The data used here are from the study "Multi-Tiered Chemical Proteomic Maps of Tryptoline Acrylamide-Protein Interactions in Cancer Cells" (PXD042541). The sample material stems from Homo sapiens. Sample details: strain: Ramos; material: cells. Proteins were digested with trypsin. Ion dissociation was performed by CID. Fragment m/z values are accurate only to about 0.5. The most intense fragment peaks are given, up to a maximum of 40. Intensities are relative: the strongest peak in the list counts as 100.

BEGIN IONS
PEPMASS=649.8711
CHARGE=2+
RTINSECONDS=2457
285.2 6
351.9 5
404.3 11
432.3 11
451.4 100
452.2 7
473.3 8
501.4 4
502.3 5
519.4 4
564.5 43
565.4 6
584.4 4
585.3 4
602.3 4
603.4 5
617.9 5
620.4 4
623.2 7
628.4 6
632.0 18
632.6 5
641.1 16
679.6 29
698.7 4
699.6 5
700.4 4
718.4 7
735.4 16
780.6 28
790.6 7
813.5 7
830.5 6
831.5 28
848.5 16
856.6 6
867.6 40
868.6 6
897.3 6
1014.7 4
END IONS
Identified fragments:
451.4: y1 +K[TMTpro]
564.5: y2 +I
679.6: y3 +D
780.6: y4 +T
867.6: y5 +S
1014.7: y6 +F
285.2: b3 +IGN
432.3: b4 +F
519.4: b5 +S
620.4: b6 +T
735.4: b7 +D
848.5: b8 +I
501.4: b5-H2O
502.3: b5-NH3
603.4: b6-NH3
718.4: b7-NH3
830.5: b8-H2O
831.5: b8-NH3
404.3: a4
641.1: parent-H2O++
452.2: y1 M+1
565.4: y2 M+1
868.6: y5 M+1
Best hit: IGNFSTDIK[TMTpro]
Est. probability: 0.99
Mods: a TMTpro tag on K9
Molecular formula: C52[13C]7H96N12[15N]2O18
Precursor error: +5.7 ppm
Matched intensity: 79%
Taxon: Homo sapiens